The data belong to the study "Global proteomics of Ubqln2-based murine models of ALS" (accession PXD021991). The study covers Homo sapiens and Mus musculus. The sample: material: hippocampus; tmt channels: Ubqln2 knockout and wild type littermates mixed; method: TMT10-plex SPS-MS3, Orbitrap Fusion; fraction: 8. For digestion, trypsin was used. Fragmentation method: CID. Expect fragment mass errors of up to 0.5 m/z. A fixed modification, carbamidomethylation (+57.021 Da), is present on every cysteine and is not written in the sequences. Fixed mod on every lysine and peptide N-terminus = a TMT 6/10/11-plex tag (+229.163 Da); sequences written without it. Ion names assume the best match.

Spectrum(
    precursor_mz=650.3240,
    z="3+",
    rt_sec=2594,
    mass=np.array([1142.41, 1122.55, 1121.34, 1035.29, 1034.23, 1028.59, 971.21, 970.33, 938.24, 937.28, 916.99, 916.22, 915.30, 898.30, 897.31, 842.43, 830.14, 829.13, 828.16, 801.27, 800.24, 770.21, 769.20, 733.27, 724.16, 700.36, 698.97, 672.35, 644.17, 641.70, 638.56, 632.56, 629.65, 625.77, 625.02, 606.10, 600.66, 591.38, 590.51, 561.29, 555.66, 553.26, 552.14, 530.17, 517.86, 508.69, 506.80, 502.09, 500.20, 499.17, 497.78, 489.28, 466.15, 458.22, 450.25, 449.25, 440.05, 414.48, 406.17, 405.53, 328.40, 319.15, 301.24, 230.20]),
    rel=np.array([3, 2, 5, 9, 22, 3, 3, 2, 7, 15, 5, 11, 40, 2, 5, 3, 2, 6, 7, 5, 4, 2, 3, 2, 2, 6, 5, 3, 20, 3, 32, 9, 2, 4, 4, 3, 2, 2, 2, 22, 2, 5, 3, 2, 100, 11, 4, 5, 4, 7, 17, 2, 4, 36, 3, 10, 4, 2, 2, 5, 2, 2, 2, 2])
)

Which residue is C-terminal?
Arginine, i.e. R.

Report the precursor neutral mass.
Neutral mass: 1947.950 Da; formula: (m/z − 1.00728) × 3.

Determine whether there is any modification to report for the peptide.
Modifications to report: none.

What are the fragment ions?
mz,ion
466.15,y4
553.26,y5
769.20,y7
937.28,y9
1034.23,y10
517.86,y10^2
1121.34,y11
561.29,y11^2
502.09,b3
700.36,b5
915.30,b7
458.22,b7^2
506.80,b8^2
508.69,y10-H2O^2
897.31,b7-H2O
497.78,b8-H2O^2
644.17,p-H2O^3
916.22,b7 isotope
938.24,y9 isotope
1035.29,y10 isotope

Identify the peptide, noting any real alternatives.
QGSPTQSPPADTSFGSR
Chance of being right: 99%

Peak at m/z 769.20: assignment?
What appears at m/z 769.20 is y7, namely the last 7 residues (DTSFGSR), charge 1+.